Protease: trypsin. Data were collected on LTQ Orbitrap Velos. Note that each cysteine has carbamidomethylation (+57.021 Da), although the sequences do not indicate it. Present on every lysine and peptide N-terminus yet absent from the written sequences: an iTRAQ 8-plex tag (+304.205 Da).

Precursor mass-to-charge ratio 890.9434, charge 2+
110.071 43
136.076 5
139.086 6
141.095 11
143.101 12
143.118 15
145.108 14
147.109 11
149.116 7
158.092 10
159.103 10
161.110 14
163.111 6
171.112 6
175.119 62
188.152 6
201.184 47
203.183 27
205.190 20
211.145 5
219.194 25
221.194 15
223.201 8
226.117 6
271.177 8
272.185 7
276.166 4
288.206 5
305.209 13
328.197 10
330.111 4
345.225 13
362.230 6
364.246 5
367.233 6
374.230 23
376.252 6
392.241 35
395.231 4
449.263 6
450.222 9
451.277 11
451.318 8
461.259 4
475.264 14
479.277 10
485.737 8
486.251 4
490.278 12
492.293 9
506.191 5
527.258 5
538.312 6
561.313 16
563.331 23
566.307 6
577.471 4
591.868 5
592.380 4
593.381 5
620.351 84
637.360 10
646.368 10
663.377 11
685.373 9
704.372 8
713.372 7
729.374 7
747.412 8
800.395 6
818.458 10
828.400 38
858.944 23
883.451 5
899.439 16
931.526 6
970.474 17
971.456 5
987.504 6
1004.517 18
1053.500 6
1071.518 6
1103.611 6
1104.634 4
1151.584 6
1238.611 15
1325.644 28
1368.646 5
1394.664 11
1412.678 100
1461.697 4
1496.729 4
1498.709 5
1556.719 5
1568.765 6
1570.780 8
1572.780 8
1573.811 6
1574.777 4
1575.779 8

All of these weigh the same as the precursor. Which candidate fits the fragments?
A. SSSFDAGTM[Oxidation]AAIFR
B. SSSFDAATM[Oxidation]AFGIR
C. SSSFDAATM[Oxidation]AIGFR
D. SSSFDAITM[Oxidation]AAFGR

B - SSSFDAATM[Oxidation]AFGIR.

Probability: 99%
Peak identities:
- y1-NH3, 158.092
- y1, 175.119
- y2-NH3, 271.177
- y2, 288.206
- y3-NH3, 328.197
- y3, 345.225
- a1, 364.246
- b1, 392.241
- a2, 451.277
- b2-H2O, 461.259
- y4-NH3, 475.264
- b2, 479.277
- y4, 492.293
- a3, 538.312
- y5, 563.331
- b3, 566.307
- y6-CH4SO, 646.368
- b4, 713.372
- y7-CH4SO, 747.412
- b5, 828.400
- parent-CH4SO²⁺, 858.944
- b6, 899.439
- b7, 970.474
- y10-CH4SO, 1004.517
- b8-H2O, 1053.500
- b8, 1071.518
- y11-CH4SO, 1151.584
- y12-CH4SO, 1238.611
- y13-CH4SO, 1325.644